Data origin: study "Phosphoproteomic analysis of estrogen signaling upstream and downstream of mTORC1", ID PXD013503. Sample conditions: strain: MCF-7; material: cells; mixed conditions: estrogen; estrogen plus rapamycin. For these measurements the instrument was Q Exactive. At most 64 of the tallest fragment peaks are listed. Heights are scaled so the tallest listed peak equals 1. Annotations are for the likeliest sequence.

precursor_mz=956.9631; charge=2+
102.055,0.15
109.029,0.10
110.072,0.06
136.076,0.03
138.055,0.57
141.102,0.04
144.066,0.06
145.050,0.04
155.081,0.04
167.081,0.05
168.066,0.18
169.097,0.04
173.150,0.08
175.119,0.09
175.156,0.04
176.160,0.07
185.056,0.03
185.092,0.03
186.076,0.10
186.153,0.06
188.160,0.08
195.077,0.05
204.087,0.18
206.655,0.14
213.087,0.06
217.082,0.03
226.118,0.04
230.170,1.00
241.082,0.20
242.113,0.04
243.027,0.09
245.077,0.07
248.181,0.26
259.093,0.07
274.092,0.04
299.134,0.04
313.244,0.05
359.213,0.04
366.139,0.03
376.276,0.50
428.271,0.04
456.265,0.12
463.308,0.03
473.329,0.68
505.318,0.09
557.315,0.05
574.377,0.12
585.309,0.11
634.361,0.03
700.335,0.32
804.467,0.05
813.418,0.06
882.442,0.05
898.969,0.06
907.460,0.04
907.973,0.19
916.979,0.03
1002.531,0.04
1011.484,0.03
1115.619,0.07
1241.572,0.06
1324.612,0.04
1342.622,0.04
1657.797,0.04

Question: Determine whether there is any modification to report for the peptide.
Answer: Yes - a TMT 6/10/11-plex tag on the N-terminus, phosphorylation on S6 and a TMT 6/10/11-plex tag on K12.

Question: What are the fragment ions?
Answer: 376.276 is y(1) +K[+229.1629] | 473.329 is y(2) +P | 574.377 is y(3) +T | 804.467 is y(5) +TE | 456.265 is b(2) +[+229.1629]-PE | 585.309 is b(3) +E | 700.335 is b(4) +D | 813.418 is b(5) +L | 1002.531 is y(7)-H3PO4 | 1115.619 is y(8)-H3PO4 | 882.442 is b(6)-H3PO4 | 1011.484 is b(7)-H3PO4 | 1241.572 is b(9)-H3PO4 | 1342.622 is b(10)-H3PO4 | 428.271 is a(2) | 557.315 is a(3) | 907.973 is precursor-H3PO4^2+ | 102.055 is imm E | 230.170 is tag ion

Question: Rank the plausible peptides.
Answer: [+229.1629]-PEEDLS[+79.9663]ETETPK[+229.1629]
Certainty: 98%
Competing matches: none in contention

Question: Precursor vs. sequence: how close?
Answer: The calculated m/z equals 956.9633; accordingly, the error equals -0.2 ppm.

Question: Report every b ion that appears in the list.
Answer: b2, b3, b4 and b5.

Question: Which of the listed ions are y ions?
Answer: y1, y2, y3 and y5.